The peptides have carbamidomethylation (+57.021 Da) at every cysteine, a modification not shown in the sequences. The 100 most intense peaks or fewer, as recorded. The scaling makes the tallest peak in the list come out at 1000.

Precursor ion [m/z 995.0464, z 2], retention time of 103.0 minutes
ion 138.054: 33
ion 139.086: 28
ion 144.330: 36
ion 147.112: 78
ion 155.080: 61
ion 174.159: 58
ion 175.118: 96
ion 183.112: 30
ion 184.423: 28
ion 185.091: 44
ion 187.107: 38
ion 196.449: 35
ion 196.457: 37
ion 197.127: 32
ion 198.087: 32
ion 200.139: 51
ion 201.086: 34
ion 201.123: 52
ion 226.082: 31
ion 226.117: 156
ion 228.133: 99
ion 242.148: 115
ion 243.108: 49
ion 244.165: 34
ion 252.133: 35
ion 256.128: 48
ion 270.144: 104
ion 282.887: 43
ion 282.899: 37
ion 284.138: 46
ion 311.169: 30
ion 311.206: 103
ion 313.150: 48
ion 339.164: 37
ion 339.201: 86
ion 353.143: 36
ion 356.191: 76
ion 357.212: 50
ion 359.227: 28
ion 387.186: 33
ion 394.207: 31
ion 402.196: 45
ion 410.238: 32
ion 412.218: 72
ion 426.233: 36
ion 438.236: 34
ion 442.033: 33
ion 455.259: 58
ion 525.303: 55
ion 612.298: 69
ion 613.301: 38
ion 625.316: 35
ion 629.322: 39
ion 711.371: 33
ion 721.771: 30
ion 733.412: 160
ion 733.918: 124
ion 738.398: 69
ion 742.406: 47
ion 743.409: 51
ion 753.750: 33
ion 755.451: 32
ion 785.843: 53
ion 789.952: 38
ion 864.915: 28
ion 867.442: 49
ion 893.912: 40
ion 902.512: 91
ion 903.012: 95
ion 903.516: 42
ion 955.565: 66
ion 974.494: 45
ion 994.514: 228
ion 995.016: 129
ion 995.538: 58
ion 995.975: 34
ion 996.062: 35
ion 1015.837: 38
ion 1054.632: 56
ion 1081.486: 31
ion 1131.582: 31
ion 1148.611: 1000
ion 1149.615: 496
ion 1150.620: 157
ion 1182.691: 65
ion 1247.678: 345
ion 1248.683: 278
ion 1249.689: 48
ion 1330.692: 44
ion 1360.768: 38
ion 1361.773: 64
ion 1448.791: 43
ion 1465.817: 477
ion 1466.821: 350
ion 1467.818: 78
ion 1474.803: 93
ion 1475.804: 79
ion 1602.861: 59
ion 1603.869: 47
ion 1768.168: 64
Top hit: ISSVQNIVPALEIANQHR [almost certain, 99%]
Formula: C86H145N27O27 | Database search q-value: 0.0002
Labelled peaks:
y(1): 175.118
y(5): 625.316
y(6): 738.398
y(7): 867.442
y(10): 1148.611
y(11): 1247.678
y(12): 1360.768
y(13): 1474.803
y(14): 1602.861
b(2): 201.123
b(6): 629.322
b(7): 742.406
y(10)-NH3: 1131.582
b(2)-H2O: 183.112
b(3)-H2O: 270.144
b(6)-NH3: 612.298
QNI internal: 356.191
SSVQ internal: 402.196
VQNI internal: 455.259
b(6)-NH3 iso1: 613.301
y(10) iso1: 1149.615
y(10) iso2: 1150.620
y(11) iso1: 1248.683
y(11) iso2: 1249.689
y(12) iso1: 1361.773
y(13) iso1: 1475.804
y(14) iso1: 1603.869

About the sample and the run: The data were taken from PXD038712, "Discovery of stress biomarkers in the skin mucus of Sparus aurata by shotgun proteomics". The sample material stems from Sparus aurata. Experimental condition: material: skin mucus; treatment: hypoxia. Proteins were subjected to digestion with trypsin. Spectra were acquired on Q Exactive.